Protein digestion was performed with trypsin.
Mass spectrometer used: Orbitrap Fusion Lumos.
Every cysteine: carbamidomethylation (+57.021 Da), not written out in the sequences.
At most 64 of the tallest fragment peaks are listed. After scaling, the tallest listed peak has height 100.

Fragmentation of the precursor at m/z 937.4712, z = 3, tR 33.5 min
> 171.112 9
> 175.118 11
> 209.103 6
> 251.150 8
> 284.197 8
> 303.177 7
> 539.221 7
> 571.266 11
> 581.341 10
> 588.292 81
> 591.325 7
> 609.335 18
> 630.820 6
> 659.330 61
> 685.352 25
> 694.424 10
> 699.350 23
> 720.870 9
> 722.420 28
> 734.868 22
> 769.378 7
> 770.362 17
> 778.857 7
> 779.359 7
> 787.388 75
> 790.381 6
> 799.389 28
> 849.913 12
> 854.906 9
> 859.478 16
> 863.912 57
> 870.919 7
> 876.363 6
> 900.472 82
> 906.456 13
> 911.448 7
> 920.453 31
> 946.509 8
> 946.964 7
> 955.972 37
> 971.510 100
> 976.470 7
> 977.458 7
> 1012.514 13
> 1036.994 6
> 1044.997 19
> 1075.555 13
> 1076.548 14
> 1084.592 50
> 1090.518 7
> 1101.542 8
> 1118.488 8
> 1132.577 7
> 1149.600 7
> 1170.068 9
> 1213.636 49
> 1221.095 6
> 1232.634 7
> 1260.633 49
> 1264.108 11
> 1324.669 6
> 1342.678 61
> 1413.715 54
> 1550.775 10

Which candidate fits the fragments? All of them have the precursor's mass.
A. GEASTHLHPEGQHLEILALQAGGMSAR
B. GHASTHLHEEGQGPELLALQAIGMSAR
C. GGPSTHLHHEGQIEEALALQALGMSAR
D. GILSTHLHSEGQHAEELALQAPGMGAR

GILSTHLHSEGQHAEELALQAPGMGAR, option D.

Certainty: 99%
Interpreted peaks: 175.118 [y1 +R]; 303.177 [y3 +GA]; 588.292 [y6 +PGM]; 659.330 [y7 +A]; 787.388 [y8 +Q]; 900.472 [y9 +L]; 971.510 [y10 +A]; 1084.592 [y11 +L]; 1213.636 [y12 +E]; 1342.678 [y13 +E]; 1413.715 [y14 +A]; 1550.775 [y15 +H]; 976.470 [y19^2+]; 1044.997 [y20^2+ +H]; 1101.542 [y21^2+ +L]; 1170.068 [y22^2+ +H]; 1264.108 [y24^2+ +ST]; 171.112 [b2 +GI]; 284.197 [b3 +L]; 609.335 [b6 +STH]; 722.420 [b7 +L]; 859.478 [b8 +H]; 946.509 [b9 +S]; 1075.555 [b10 +E]; 1132.577 [b11 +G]; 1260.633 [b12 +Q]; 630.820 [b12^2+]; 699.350 [b13^2+ +H]; 734.868 [b14^2+ +A]; 799.389 [b15^2+ +E]; 863.912 [b16^2+ +E]; 920.453 [b17^2+ +L]; 955.972 [b18^2+ +A]; 1012.514 [b19^2+ +L]; 1076.548 [b20^2+ +Q]; 571.266 [y6-17]; 770.362 [y8-17]; 1324.669 [y13-18]; 591.325 [b6-18]; 790.381 [b15-18^2+]; 854.906 [b16-18^2+]; 911.448 [b17-18^2+]; 946.964 [b18-18^2+]; 581.341 [a6]; 694.424 [a7]; 1232.634 [a12]; 209.103 [int. HA]; 251.150 [int. HL]